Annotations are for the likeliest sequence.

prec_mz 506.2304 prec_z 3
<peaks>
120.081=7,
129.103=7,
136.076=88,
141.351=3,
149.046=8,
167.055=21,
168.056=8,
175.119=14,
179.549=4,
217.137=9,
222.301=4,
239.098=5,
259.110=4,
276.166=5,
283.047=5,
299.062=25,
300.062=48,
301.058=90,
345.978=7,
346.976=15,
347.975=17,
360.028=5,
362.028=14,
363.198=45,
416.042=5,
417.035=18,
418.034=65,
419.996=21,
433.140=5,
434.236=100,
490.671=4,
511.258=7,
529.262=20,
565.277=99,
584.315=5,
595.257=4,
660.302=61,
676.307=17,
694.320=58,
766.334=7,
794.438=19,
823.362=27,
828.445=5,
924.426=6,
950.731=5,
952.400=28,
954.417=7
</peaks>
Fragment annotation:
175.12: y1 +R
276.17: y2 +T
363.20: y3 +S
434.24: y4 +A
565.28: y5 +M
694.32: y6 +E
529.26: b5
660.30: b6 +M
823.36: b7 +Y
952.40: b8 +E
676.31: y6-H2O
433.14: int. EGDM
136.08: immonium Y
Putative peptide: KVEGDMYEMASTR [almost certain]
Molecular formula: C62H101N17O23S2
Calculated monoisotopic mass: 1515.6698 Da
Matched intensity: 54%
Bond coverage: 8 of 12
Stretches of unproven order: K1-D5

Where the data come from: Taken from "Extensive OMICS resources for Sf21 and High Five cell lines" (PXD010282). The study covers Spodoptera frugiperda and Trichoplusia ni. Experimental condition: strain: High Five; material: cells; extract: tryptic peptides, high pH reversed-phase prefractionated; method: MaxQuant Andromeda peak list, HCD FTMS. Protease: trypsin. The software merged each recognised isotope cluster into one peak at charge 1.